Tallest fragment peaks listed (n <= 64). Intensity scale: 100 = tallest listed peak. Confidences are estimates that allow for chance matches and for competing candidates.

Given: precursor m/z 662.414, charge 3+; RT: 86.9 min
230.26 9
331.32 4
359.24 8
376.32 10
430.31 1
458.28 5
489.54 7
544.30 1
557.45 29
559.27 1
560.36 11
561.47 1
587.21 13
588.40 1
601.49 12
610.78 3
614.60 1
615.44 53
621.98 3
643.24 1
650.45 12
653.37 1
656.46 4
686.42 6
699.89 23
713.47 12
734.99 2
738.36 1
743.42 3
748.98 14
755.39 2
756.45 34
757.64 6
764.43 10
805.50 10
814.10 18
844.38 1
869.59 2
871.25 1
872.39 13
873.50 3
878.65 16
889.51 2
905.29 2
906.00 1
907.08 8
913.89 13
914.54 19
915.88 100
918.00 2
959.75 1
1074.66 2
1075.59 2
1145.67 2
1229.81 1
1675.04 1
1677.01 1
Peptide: (+229.16)-EVQ(+0.98)VGEK(+229.16)PVAIK(+229.16)
Probability: 99%
PTMs: a TMT 6/10/11-plex tag on the N-terminus, deamidation on Q3, a TMT 6/10/11-plex tag on K7 and a TMT 6/10/11-plex tag on K12
Backbone bonds with an ion: 10 of 11
From protein: 40S ribosomal protein S15-3 (PAPYR_5395, A0ABQ8UHZ8)
Location: 84-95
Protein's organism: Paratrimastix pyriformis
Neutral mass: 1984.220 Da
Peaks accounted for:
230.26 9 ?
331.32 4 a(1)
359.24 8 b(1)
376.32 10 y(1)
430.31 1 ?
458.28 5 b(2)
489.54 7 y(2)
544.30 1 ?
557.45 29 y(6)++
559.27 1 ?
560.36 11 y(3)
561.47 1 y(3) isotope
587.21 13 b(3)
588.40 1 b(3) isotope
601.49 12 ?
610.78 3 ?
614.60 1 ?
615.44 53 b(7)++
621.98 3 y(7)++
643.24 1 ?
650.45 12 y(8)++
653.37 1 ?
656.46 4 prec-H2O+++
686.42 6 b(4)
699.89 23 y(9)++
713.47 12 b(9)++
734.99 2 ?
738.36 1 ?
743.42 3 b(5)
748.98 14 b(10)++
755.39 2 ?
756.45 34 y(5)
757.64 6 y(5) isotope
764.43 10 y(10)++
805.50 10 ?
814.10 18 y(11)++
844.38 1 ?
869.59 2 ?
871.25 1 ?
872.39 13 b(6)
873.50 3 b(6) isotope
878.65 16 ?
889.51 2 ?
905.29 2 ?
906.00 1 ?
907.08 8 ?
913.89 13 ?
914.54 19 ?
915.88 100 ?
918.00 2 ?
959.75 1 ?
1074.66 2 ?
1075.59 2 ?
1145.67 2 ?
1229.81 1 ?
1675.04 1 ?
1677.01 1 ?

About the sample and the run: The sample derives from Paratrimastix pyriformis. The sample: material: cells; tmt channels: differential centrifugation subcellular fractions (LOPIT). The sample was digested using trypsin. The fragmentation method was CID, and the measurements were made on Orbitrap Fusion. MS2 resolution: low (0.5 m/z tolerance).